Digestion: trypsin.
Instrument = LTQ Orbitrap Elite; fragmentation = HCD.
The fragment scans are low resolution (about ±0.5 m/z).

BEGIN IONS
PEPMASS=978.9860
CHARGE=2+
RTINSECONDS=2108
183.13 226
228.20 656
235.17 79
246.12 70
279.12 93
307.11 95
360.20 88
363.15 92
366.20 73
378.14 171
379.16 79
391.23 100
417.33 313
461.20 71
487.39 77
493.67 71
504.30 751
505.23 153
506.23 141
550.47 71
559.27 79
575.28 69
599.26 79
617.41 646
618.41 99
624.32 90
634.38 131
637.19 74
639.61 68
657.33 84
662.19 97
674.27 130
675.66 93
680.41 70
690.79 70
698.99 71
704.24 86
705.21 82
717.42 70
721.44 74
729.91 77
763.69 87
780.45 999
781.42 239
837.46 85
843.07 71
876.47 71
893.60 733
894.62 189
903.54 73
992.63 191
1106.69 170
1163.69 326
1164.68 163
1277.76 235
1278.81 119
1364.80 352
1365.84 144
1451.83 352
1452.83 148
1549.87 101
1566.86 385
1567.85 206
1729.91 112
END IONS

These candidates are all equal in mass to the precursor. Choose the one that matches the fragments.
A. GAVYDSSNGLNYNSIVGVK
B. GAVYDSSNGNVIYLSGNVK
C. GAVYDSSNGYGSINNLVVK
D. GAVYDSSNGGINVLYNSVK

Answer: B
Series b and y, matched ions: 13 for A, 20 for B, 13 for C and 13 for D.

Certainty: very high
Ions assigned:
- 228.20: b3
- 246.12: y2
- 360.20: y3
- 391.23: b4
- 417.33: y4
- 487.39: y5-NH3
- 504.30: y5
- 505.23: y5 isotope
- 575.28: b6-H2O
- 617.41: y6
- 618.41: y6 isotope
- 639.61: y12^2
- 662.19: b7-H2O
- 680.41: b7
- 717.42: y14-H2O^2
- 780.45: y7
- 781.42: y7 isotope
- 876.47: y8-NH3
- 893.60: y8
- 894.62: y8 isotope
- 992.63: y9
- 1106.69: y10
- 1163.69: y11
- 1164.68: y11 isotope
- 1277.76: y12
- 1278.81: y12 isotope
- 1364.80: y13
- 1365.84: y13 isotope
- 1451.83: y14
- 1452.83: y14 isotope
- 1549.87: y15-NH3
- 1566.86: y15
- 1567.85: y15 isotope
- 1729.91: y16